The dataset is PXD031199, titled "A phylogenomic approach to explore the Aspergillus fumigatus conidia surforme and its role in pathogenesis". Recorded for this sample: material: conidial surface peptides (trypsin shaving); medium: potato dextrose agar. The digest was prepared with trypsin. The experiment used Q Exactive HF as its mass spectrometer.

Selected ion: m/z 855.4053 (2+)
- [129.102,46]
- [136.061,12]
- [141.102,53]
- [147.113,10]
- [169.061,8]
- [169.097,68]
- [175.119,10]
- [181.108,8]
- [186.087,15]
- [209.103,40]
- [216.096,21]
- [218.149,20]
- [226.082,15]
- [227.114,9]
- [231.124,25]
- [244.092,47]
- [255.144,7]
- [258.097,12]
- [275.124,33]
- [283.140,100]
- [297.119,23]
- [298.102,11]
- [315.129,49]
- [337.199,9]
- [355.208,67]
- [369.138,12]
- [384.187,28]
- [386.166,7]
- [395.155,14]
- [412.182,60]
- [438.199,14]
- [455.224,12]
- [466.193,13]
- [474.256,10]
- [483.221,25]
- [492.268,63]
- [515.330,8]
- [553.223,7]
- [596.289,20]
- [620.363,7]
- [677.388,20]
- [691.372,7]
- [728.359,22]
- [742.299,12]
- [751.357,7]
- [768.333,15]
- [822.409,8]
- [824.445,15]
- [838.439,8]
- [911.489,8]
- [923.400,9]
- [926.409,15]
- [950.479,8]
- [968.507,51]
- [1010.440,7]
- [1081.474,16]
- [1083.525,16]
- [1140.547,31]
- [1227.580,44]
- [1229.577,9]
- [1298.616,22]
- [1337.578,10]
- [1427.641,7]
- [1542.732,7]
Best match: PANEASGDGSFGKHHAK [high, 99%]
PTMs: none | Chemical formula: C72H108N24O25 | Theoretical neutral mass: 1708.7917 Da | Precursor error: +2.5 ppm | Observed mass: 1708.796 Da | Order not fixed by the main ion series: P1-A2
Marked peaks:
* 283.140 = b3
* 169.097 = b2
* 355.208 = y3
* 492.268 = y4
* 412.182 = b4
* 141.102 = a2
* 968.507 = y9
* 315.129 = int ANE
* 244.092 = int NE
* 129.102 = y1-H2O
* 1227.580 = y12
* 209.103 = int HA
* 275.124 = int HH
* 1140.547 = y11
* 384.187 = a4
* 483.221 = b5
* 297.119 = int ANE-H2O
* 1298.616 = y13
* 216.096 = int ASG
* 677.388 = y6
* 218.149 = y2
* 1083.525 = y10
* 226.082 = int NE-H2O
* 824.445 = y7
* 186.087 = int AN
* 395.155 = b4-NH3
* 466.193 = b5-NH3
* 455.224 = a5
* 742.299 = b8
* 147.113 = y1
* 474.256 = y4-H2O
* 1337.578 = b14-H2O
* 337.199 = y3-H2O
* 181.108 = int HA-CO
* 911.489 = y8
* 950.479 = y9-H2O
* 255.144 = a3
* 1427.641 = y14
* 386.166 = int ANEA
* 620.363 = y5
* 553.223 = b6-NH3